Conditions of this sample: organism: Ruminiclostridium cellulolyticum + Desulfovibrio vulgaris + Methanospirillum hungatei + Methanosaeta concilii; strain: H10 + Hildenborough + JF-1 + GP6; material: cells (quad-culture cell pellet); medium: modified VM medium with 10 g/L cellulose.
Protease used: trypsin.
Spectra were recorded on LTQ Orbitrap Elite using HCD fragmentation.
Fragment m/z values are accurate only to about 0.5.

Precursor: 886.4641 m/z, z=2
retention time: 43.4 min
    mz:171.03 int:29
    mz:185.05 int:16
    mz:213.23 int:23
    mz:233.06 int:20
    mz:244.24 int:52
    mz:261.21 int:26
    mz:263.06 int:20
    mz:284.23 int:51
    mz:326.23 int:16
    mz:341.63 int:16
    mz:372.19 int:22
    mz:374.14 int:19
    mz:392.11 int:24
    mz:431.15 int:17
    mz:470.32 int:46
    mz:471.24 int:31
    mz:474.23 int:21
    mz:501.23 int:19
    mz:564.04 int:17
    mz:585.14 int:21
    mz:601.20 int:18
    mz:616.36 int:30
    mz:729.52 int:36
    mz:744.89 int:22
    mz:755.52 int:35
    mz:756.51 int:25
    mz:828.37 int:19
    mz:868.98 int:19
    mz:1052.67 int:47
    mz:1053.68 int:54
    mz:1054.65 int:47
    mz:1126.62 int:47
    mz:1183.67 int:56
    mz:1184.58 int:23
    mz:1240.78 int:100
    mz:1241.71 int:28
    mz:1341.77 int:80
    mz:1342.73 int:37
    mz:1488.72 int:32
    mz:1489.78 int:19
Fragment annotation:
- y2 +PK, 244.24
- y4 +GA, 372.19
- y5 +E, 501.23
- y6 +D, 616.36
- y7 +L, 729.52
- y8 +V, 828.37
- y11 +PNS, 1126.62
- y11²⁺, 564.04
- y12 +G, 1183.67
- y13 +G, 1240.78
- y14 +T, 1341.77
- y15 +F, 1488.72
- y15²⁺, 744.89
- b2 +GI, 171.03
- b3 +I, 284.23
- b4 +F, 431.15
- y12 isotope, 1184.58
- y13 isotope, 1241.71
- y14 isotope, 1342.73
- y15 isotope, 1489.78
Assignment: GIIFTGGPNSVLDEGAPK
Confidence: 99%
Could also be: n/a
Chemical formula: C79H126N20O26
Share of listed intensity explained: 58%
Bonds covered: 12 of 17
Source protein: GMP synthase [glutamine-hydrolyzing] (guaA, B8I4P0)
Organism: Ruminiclostridium cellulolyticum
Observed mass: 1770.914 Da
Residues whose order the peaks leave open: G1-I2, P8-S10, G15-A16, P17-K18